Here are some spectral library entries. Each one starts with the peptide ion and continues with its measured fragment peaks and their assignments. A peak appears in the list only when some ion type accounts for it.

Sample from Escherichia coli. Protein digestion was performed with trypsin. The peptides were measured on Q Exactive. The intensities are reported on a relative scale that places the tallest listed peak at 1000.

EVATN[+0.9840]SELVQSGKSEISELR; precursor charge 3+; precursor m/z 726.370
175.119   83 <y(1)> / 201.124   1000 <a(2)> / 211.108   100 <b(2)-H2O> / 217.082   90 <internal TN[+0.9840]>
228.135   72 <internal VQ> / 229.119   343 <b(2)> / 282.146   229 <b(3)-H2O> / 288.202   166 <y(2)>
330.166   70 <internal SEL> / 332.110   55 <internal N[+0.9840]SE> / 365.186   53 <y(6)-NH3++> / 383.193   62 <b(4)-H2O>
445.193   48 <internal N[+0.9840]SEL> / 504.280   82 <y(4)> / 553.290   102 <y(10)++> / 608.812   55 <y(11)-NH3++>
617.337   92 <y(11)++> / 666.859   280 <y(12)++> / 716.356   56 <b(14)++> / 723.400   233 <y(13)++>
787.919   204 <y(14)++> / 822.446   61 <y(15)-H2O++> / 831.440   407 <y(15)++> / 833.447   125 <y(7)>
888.957   234 <y(16)++> / 939.473   236 <y(17)++> / 974.999   274 <y(18)++> / 1018.545   170 <y(9)>
1105.590   235 <y(10)> / 1233.643   286 <y(11)> / 1332.703   105 <y(12)>
Certainty: 99%